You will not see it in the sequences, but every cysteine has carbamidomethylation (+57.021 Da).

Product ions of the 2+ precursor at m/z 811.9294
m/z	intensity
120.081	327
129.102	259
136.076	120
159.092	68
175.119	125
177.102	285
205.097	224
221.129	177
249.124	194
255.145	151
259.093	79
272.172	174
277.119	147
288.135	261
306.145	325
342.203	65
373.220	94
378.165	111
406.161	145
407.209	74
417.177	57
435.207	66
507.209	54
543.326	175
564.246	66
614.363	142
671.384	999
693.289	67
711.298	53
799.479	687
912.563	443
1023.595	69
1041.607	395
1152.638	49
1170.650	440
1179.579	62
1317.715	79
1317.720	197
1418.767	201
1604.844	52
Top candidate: GFTFEELKGAGLTPR
Posterior probability: 0.99
Monoisotopic mass: 1621.8464 Da | Explained intensity: 88% | Bonds covered: 12 of 14 | Protein match: 60S ribosomal protein L13 (PF3D7_0814000, Q8IAX6) | Position in protein: 73-87 | Protein's organism: Plasmodium falciparum | Order taken from the database: G1-F2, G11-L12
Fragment assignments: [(671.384, "y7"), (799.479, "y8"), (912.563, "y9"), (1170.650, "y11"), (1041.607, "y10"), (120.081, "imm. F"), (306.145, "b3"), (177.102, "a2"), (288.135, "b3-18"), (205.097, "b2"), (1418.767, "y13"), (249.124, "internal-FT"), (221.129, "internal-FT-28"), (543.326, "y5"), (272.172, "y2"), (255.145, "y2-17"), (277.119, "internal-FE"), (406.161, "internal-FEE"), (614.363, "y6"), (175.119, "y1"), (378.165, "internal-TFE"), (373.220, "y3"), (259.093, "internal-EE"), (1317.715, "y12"), (1023.595, "y10-18"), (693.289, "b6-18"), (564.246, "b5-18"), (435.207, "b4-18"), (507.209, "internal-TFEE"), (711.298, "b6"), (1152.638, "y11-18")]

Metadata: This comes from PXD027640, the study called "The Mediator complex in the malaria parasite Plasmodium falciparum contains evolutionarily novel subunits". The sample is from Plasmodium falciparum 3D7. Sample conditions: strain: 3D7; genotype: PfMed31 HA-tagged; treatment: bait: PfMed31-HA. Proteins were subjected to digestion with trypsin. The instrument used was Q Exactive.